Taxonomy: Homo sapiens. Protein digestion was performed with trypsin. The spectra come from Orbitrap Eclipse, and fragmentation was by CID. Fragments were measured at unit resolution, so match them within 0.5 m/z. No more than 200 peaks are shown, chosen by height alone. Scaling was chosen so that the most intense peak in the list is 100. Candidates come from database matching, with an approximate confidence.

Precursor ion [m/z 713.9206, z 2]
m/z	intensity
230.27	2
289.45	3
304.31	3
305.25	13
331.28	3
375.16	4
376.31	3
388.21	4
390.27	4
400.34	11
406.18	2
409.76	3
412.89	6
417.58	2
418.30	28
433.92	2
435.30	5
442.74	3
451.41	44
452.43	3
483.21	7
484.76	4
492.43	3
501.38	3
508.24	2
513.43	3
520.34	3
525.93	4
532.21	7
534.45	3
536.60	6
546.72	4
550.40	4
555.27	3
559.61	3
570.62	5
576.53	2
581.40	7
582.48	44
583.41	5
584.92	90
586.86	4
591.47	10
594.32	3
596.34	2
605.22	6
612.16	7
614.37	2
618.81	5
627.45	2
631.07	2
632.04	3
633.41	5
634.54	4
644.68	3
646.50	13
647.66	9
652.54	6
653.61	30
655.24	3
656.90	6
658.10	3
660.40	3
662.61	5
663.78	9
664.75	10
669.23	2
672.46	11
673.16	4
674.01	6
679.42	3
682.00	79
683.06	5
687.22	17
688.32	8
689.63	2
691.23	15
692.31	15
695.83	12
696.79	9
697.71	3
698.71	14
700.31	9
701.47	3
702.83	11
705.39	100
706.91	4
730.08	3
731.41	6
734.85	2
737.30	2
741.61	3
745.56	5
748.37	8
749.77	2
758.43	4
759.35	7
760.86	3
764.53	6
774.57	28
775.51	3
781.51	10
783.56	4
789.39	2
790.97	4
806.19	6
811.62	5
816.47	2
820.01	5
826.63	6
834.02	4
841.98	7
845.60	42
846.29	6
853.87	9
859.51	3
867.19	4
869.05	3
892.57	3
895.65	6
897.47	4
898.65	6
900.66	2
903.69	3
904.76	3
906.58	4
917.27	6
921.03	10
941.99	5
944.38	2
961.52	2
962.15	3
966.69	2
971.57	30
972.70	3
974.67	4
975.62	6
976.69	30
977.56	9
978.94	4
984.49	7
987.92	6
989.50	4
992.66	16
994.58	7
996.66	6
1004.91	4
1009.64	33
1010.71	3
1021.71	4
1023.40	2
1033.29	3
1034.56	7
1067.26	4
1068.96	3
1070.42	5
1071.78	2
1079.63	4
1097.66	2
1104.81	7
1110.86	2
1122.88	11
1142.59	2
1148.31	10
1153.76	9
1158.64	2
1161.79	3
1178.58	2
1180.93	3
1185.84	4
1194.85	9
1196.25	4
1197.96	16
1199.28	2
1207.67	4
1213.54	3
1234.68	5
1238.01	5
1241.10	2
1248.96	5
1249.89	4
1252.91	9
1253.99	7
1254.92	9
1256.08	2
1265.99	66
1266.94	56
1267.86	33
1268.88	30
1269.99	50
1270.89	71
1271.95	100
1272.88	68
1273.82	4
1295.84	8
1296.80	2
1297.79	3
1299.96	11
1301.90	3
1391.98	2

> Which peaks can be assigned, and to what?
y1 451.41; y2 582.48; y3 653.61; y4 781.51; y5 895.65; y6 1009.64; b1 418.30; b3 646.50; b4 774.57; b5 845.60; b6 976.69; y4-NH3 764.53; y6-NH3 992.66; prec-H2O^2 705.39; y1 iso1 452.43; y2 iso1 583.41; b4 iso1 775.51; b6 iso1 977.56; y6 iso1 1010.71

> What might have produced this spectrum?
1. (+304.21)-LNNQAMK(+304.21) - 0.99

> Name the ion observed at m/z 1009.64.
The ion y6 gives the peak at m/z 1009.64; it corresponds to the last 6 residues (NNQAMK), charge 1+.

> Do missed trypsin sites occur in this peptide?
No missed cleavages.

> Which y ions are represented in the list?
y1, y2, y3, y4, y5 and y6.